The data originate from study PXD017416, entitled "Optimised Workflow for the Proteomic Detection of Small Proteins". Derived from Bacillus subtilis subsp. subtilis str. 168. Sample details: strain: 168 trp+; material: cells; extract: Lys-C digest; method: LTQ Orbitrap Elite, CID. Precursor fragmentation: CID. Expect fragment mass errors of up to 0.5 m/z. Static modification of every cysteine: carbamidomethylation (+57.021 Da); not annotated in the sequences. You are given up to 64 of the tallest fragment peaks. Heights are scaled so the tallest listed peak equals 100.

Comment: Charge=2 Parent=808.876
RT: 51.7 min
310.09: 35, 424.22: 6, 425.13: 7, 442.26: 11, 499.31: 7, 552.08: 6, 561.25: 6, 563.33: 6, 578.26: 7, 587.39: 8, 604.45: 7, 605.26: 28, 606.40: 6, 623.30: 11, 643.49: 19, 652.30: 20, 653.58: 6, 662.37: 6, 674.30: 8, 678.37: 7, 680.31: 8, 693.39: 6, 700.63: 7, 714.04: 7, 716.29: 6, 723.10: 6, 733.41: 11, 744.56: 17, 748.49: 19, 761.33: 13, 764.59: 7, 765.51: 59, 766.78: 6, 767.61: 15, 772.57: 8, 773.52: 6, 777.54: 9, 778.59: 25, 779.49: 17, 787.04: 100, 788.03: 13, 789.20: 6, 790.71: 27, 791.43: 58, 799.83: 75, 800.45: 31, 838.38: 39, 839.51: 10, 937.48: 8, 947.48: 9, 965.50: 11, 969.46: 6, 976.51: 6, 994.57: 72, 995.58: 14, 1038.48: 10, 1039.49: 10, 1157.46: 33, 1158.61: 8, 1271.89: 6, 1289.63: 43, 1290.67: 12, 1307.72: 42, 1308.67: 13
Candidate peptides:
* ESDKYGVADNIDYK - 0.99
Modified residues: none; Cleavages seen: 10 of 13; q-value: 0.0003; Protein match: Sublancin immunity protein SunI (sunI, O31989); Species: Bacillus subtilis; Order taken from the database: S2-D3, N10-I11, Y13-K14
Ion assignments:
ion	m/z
y2	310.09
y3	425.13
b4-H2O	442.26
b5-H2O	605.26
b5	623.30
y11²⁺	643.49
y5 or a6	652.30
b6-H2O	662.37
b6	680.31
y13²⁺	744.56
b7-H2O	761.33
y6	767.61
precursor-H2O²⁺	799.83
y7	838.38
y7 iso1	839.51
b9-H2O	947.48
b9	965.50
y9-H2O	976.51
y9	994.57
y9 iso1	995.58
y10	1157.46
y10 iso1	1158.61
b12-H2O	1289.63
b12	1307.72
b12 iso1	1308.67